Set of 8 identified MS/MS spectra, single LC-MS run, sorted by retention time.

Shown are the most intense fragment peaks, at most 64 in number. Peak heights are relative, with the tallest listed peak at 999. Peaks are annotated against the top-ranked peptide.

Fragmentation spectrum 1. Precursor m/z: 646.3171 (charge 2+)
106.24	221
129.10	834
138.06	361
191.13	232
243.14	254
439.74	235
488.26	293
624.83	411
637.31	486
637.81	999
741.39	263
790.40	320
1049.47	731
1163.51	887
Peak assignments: 637.81 parent-NH3++; 1163.51 y11; 1049.47 y10; 637.31 parent-H2O++; 790.40 y7; 243.14 b2
Possible peptides:
- KNSGDSLNEATR: fairly high
Modified residues: none
Matched intensity: 56%
Protein match: FlgN protein (SAMN02745219_02786, A0A1M6K426)

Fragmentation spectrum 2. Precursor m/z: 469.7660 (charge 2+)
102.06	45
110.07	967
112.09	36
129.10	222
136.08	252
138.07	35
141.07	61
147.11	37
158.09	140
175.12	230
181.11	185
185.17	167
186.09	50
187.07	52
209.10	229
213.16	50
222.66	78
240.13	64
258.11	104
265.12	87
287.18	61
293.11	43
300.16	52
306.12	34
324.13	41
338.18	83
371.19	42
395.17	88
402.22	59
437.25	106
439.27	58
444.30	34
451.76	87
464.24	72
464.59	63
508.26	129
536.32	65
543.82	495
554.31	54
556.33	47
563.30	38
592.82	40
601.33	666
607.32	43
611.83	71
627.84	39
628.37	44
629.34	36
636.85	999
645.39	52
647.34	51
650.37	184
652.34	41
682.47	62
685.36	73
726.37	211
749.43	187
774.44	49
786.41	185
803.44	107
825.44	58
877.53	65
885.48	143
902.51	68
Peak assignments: 136.08 imm. Y; 129.10 y1-H2O; 726.37 y6; 185.17 a2; 464.24 y4; 825.44 y7; 213.16 b2; 102.06 imm. E; 563.30 y5; 147.11 y1
Possible peptides:
- IVYVTSEK: fairly high
Modified residues: none
Matched intensity: 14%
Protein match: Chromosomal replication initiator protein DnaA (dnaA, A0A1M6D235)
Further peaks fit a co-eluting peptide: HADAIVTEEIRR, 3+, precursor 470.59. Ions: 175.12 y1; 209.10 b2; 324.13 b3; 395.17 b4; 444.30 y3; 607.32 b6; 803.44 y6; 902.51 y7

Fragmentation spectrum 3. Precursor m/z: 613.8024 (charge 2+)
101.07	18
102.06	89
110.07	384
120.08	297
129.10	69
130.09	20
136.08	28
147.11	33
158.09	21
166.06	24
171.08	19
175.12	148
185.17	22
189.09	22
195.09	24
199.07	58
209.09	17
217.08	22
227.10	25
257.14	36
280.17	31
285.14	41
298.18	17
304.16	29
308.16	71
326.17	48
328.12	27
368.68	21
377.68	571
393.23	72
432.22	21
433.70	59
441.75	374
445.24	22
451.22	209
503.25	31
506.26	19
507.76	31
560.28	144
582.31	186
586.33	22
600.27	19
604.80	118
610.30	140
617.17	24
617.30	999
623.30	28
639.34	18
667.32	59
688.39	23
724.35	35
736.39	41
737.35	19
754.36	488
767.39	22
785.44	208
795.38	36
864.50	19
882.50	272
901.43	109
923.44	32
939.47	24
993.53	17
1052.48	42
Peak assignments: 617.30 y6; 377.68 y7++; 754.36 y7; 110.07 imm. H; 120.08 imm. F; 451.22 y8++; 582.31 a5; 175.12 y1; 560.28 y5; 610.30 b5; 604.80 parent-H2O++; 901.43 y8; 102.06 imm. E; 308.16 b3-H2O; 667.32 b6; 326.17 b3; 1052.48 b10; 285.14 internal FH; 795.38 b8; 257.14 internal FH-CO; 724.35 b7; 923.44 b9; 507.76 y9++; 503.25 y4; 304.16 y2; 195.09 internal HG; 767.39 a8; 368.68 y7-H2O++; 158.09 y1-NH3; 432.22 y3; 600.27 y6-NH3; 101.07 imm. Q; 298.18 a3
Possible peptides:
- (pyro)-QTLFHGGAQER: high
Modified residues: cyclisation to pyroglutamate on the N-terminus
Matched intensity: 73%
Protein match: Cysteine desulfurase IscS (iscS, A0A1M6IDC8)

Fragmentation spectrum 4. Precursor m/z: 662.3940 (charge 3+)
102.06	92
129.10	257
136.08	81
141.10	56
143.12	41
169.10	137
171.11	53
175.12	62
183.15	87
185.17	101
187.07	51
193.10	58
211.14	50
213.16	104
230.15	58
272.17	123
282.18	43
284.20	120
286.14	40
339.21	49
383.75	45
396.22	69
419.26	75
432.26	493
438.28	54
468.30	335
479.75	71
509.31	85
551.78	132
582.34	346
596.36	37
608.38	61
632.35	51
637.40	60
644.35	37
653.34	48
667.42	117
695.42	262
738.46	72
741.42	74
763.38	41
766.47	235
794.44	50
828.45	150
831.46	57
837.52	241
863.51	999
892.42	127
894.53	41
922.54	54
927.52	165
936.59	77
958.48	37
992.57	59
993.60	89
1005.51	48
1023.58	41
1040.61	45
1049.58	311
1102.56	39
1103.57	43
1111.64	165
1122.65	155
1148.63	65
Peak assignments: 863.51 y8; 432.26 y8++; 582.34 y5; 468.30 y4; 1049.58 y10; 695.42 y6; 837.52 b9; 1122.65 b12; 169.10 internal PA; 272.17 y2; 667.42 b7; 102.06 imm. E; 993.60 b11; 509.31 internal PGLAVA; 936.59 b10; 419.26 b9++; 396.22 internal PAIN; 1148.63 y11; 175.12 y1; 992.57 y9; 230.15 internal TK; 141.10 internal PA-CO; 438.28 internal PGLAV; 171.11 internal GL; 187.07 internal GE; 339.21 internal PGLA; 383.75 b8++; 282.18 internal PAI; 143.12 internal GL-CO; 286.14 internal VGE
Possible peptides:
- VTKPGLAVAVGEPAINPVPR: high
Modified residues: none
Matched intensity: 62%
Protein match: Cobalt-precorrin-5B C(1)-methyltransferase (cbiD, A0A1M6DKW5)
Further peaks fit a co-eluting peptide: IVAIVSPESAPIK, 2+, precursor 662.40. Ions: 213.16 b2; 284.20 b3; 828.45 y8; 927.52 y9; 1040.61 y10; 1111.64 y11

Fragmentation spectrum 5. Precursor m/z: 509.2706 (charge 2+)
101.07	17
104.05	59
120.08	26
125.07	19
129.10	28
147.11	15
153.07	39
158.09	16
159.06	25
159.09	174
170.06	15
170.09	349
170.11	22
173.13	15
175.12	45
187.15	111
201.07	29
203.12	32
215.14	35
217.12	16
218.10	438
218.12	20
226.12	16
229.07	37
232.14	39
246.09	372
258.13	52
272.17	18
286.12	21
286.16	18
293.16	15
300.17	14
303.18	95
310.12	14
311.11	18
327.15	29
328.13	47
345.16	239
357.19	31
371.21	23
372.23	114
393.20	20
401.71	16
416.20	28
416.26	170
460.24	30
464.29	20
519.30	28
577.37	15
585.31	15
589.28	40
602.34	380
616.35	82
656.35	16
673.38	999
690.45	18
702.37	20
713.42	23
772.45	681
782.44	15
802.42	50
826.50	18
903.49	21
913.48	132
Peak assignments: 673.38 y6; 772.45 y7; 218.10 a2; 602.34 y5; 246.09 b2; 345.16 b3; 159.09 imm. W; 416.26 y4; 303.18 y3; 104.05 imm. M; 258.13 internal AW; 328.13 b3-NH3; 175.12 y1; 232.14 y2; 229.07 b2-NH3; 357.19 internal VAW; 327.15 b3-H2O; 416.20 b4; 371.21 internal AWL; 903.49 y8; 158.09 y1-NH3; 585.31 y5-NH3; 293.16 y5-NH3++; 300.17 internal WL
Possible peptides:
- NMVAWLAGR: high
Modified residues: none
Matched intensity: 72%

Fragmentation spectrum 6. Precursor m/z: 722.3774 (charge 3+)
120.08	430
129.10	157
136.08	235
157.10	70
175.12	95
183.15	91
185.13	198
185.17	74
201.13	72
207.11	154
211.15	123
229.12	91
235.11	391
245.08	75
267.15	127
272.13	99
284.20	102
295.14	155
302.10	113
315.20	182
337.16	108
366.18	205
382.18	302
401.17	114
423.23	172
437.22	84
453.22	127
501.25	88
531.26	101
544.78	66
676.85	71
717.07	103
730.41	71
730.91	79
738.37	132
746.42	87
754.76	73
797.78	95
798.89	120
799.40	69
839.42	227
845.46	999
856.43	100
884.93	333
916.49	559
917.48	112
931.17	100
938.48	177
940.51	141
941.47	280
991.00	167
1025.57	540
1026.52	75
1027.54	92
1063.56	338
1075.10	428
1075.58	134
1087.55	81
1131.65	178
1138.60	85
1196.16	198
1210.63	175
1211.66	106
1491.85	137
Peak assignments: 884.93 y16++; 941.47 y17++; 185.13 b2; 938.48 y8; 991.00 y18++; 798.89 y14++; 284.20 b3; 175.12 y1; 1026.52 y19++; 676.85 y12++
Possible peptides:
- IAVLGDMLELGDEAQAAHRR: fairly high
Modified residues: none
Matched intensity: 15%
Protein match: UDP-N-acetylmuramoyl-tripeptide--D-alanyl-D-alanine ligase (murF, A0A1M6CD42)
Further peaks fit a co-eluting peptide: YAFFAPANTFPAK, 2+, precursor 722.87. Ions: 235.11 b2; 315.20 y3; 382.18 b3; 845.46 y8; 916.49 y9; 1063.56 y10; 1210.63 y11

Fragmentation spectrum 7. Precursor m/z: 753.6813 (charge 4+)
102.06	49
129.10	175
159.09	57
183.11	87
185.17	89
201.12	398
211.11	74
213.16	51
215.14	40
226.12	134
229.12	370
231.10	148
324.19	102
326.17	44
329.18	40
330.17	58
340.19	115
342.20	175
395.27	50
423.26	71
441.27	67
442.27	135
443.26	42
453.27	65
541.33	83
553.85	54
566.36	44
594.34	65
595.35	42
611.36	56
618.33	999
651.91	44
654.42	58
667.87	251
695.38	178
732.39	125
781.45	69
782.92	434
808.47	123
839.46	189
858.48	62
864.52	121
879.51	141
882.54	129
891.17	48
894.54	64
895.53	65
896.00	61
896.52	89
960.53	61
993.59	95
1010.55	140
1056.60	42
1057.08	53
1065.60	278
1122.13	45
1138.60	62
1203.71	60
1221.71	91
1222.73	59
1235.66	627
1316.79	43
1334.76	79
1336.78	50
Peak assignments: 618.33 y11++; 1235.66 y11; 782.92 y14++; 201.12 a2; 229.12 b2; 1065.60 y19++; 667.87 y12++; 839.46 y15++; 695.38 y6; 342.20 b3; 129.10 y1-H2O; 231.10 internal TE; 879.51 y8; 1010.55 y9; 442.27 internal AEKI; 226.12 internal PQ; 882.54 b8; 732.39 y13++; 808.47 y7; 864.52 b8-H2O; 340.19 internal PLE; 324.19 b3-H2O; 1221.71 b11; 185.17 internal VL-CO; 211.11 b2-H2O; 423.26 b4-H2O; 441.27 b4; 453.27 internal IPLE; 594.34 y5; 1138.60 y10; 896.00 y16++; 960.53 y17++; 1203.71 b11-H2O; 330.17 internal TEV; 611.36 b11++; 1057.08 y19-NH3++; 213.16 internal VL; 102.06 a1; 1122.13 y20++; 326.17 internal EVP; 566.36 internal PLELL; 1316.79 b12-H2O; 1056.60 y19-H2O++; 215.14 internal LT; 329.18 internal AEK
Possible peptides:
- EVLVAEKIPLELLTEVPQMALTSGFRK: high
Modified residues: none
Matched intensity: 85%
Protein match: Heterodisulfide reductase subunit C (SAMN02745219_03086, A0A1M6L8S7)

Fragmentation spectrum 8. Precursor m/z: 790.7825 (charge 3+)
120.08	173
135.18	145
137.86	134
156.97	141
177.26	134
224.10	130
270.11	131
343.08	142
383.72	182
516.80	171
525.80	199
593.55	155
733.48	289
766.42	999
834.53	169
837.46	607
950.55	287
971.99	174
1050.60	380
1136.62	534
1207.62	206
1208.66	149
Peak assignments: 766.42 y6; 837.46 y7; 1136.62 y10; 1050.60 b10; 733.48 b7; 950.55 y8; 525.80 b10++; 383.72 y6++; 120.08 imm. F; 516.80 b10-H2O++; 834.53 b8
Possible peptides:
- GIRPPVITSELAGELAPFLSFR: fairly high
Modified residues: none
Matched intensity: 71%

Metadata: Sample species: Desulfofundulus sp. TPOSR. The protease here was trypsin. For these measurements the instrument was Orbitrap Exploris 480 and fragmentation was done by HCD.